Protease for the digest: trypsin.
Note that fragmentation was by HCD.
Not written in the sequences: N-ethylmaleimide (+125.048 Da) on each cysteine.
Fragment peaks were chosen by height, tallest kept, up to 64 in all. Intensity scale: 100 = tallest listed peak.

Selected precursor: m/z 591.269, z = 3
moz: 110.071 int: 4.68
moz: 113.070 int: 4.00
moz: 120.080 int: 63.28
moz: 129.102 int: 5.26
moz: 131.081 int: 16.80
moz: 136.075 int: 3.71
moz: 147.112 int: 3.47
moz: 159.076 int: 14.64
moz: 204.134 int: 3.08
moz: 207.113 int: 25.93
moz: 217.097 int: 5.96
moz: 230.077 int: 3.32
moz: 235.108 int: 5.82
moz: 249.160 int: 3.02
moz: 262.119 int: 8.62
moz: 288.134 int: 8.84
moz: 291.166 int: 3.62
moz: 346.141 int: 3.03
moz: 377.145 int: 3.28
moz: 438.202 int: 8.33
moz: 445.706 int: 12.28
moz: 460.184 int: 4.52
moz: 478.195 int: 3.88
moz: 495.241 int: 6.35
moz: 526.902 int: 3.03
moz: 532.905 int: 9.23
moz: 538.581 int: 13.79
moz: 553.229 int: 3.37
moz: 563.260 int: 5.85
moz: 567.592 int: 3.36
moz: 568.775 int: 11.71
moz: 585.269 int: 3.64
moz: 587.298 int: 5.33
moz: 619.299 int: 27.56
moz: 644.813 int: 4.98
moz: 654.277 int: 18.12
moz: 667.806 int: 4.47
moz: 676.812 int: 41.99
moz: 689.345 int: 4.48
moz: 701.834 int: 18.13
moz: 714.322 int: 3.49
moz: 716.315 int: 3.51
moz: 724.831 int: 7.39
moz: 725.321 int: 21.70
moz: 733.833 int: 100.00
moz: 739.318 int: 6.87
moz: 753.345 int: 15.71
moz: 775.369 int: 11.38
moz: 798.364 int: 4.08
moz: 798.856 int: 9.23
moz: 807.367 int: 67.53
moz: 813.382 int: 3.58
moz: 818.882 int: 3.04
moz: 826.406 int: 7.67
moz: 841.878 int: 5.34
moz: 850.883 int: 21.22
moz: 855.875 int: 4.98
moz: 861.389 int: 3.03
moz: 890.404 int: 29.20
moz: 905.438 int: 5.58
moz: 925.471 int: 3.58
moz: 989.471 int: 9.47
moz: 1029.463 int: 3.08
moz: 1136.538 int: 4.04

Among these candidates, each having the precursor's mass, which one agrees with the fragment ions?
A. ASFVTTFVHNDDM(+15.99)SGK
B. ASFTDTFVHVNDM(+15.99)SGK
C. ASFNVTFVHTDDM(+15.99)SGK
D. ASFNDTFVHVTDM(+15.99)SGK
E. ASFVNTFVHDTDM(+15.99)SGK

ASFNDTFVHVTDM(+15.99)SGK, listed as D. b and y ion matches: 11 for A, 10 for B, 11 for C, 20 for D and 11 for E.

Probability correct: 0.99
Explained peaks:
- 147.11: y1 +K
- 204.13: y2 +G
- 291.17: y3 +S
- 438.20: y4 +M(+15.99)
- 553.23: y5 +D
- 654.28: y6 +T
- 753.35: y7 +V
- 890.40: y8 +H
- 445.71: y8(2+)
- 989.47: y9 +V
- 495.24: y9(2+)
- 1136.54: y10 +F
- 568.78: y10(2+)
- 619.30: y11(2+) +T
- 676.81: y12(2+) +D
- 733.83: y13(2+) +N
- 807.37: y14(2+) +F
- 538.58: y14(3+)
- 850.88: y15(2+) +S
- 567.59: y15(3+)
- 159.08: b2 +AS
- 667.81: b12(2+)
- 129.10: y1-H2O
- 689.35: y7-CH4SO
- 826.41: y8-CH4SO
- 925.47: y9-CH4SO
- 587.30: y11-CH4SO(2+)
- 644.81: y12-CH4SO(2+)
- 701.83: y13-CH4SO(2+)
- 724.83: y13-H2O(2+)
- 725.32: y13-NH3(2+)
- 775.37: y14-CH4SO(2+)
- 798.36: y14-H2O(2+)
- 798.86: y14-NH3(2+)
- 818.88: y15-CH4SO(2+)
- 841.88: y15-H2O(2+)
- 288.13: b3-H2O
- 131.08: a2
- 585.27: precursor-H2O(3+)
- 207.11: SF-CO internal
- 217.10: SF-H2O internal
- 230.08: ND internal
- 235.11: SF internal
- 262.12: FN internal
- 377.15: FND internal
- 478.20: FNDT internal
- 110.07: Imm-H
- 120.08: Imm-F